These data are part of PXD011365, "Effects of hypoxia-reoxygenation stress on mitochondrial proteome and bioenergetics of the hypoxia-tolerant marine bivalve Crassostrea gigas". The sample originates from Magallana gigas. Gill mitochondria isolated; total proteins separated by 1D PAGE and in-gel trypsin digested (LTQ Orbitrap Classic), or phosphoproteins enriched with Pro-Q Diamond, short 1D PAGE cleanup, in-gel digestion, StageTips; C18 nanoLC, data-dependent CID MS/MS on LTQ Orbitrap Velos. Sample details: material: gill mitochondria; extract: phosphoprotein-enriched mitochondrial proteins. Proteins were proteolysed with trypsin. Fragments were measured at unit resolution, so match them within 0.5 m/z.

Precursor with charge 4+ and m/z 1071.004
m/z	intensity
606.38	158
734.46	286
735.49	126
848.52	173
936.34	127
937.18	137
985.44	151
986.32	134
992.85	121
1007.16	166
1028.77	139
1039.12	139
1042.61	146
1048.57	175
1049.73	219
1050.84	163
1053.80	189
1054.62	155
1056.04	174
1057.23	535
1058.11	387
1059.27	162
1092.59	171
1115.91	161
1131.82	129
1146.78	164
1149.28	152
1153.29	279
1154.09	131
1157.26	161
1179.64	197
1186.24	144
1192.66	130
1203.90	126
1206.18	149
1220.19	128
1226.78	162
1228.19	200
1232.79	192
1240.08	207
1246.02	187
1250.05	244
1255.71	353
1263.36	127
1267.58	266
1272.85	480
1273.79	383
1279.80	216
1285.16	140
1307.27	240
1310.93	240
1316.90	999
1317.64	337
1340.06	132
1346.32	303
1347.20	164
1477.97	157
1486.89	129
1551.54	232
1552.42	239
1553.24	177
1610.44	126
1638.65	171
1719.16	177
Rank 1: AYEDSPGC(+57.02)VVLNENPLILLAGDAFSHSTMDGC(+57.02)IQSAISTK, probability 90%
Molecular formula: C183H290N48O64S3
Calculated mass: 4280.0076 Da
Share of listed intensity explained: 13%
Bond coverage: 7 of 39
Order taken from the database: A1-L18, D22-M29, D30-I33, S35-K40
Identified fragments:
y6 606.38
y7 734.46
y11 1179.64
y19^2 1028.77
y20^2 1057.23
y21^2 1092.59
y22^2 1149.28
y7 isotope 735.49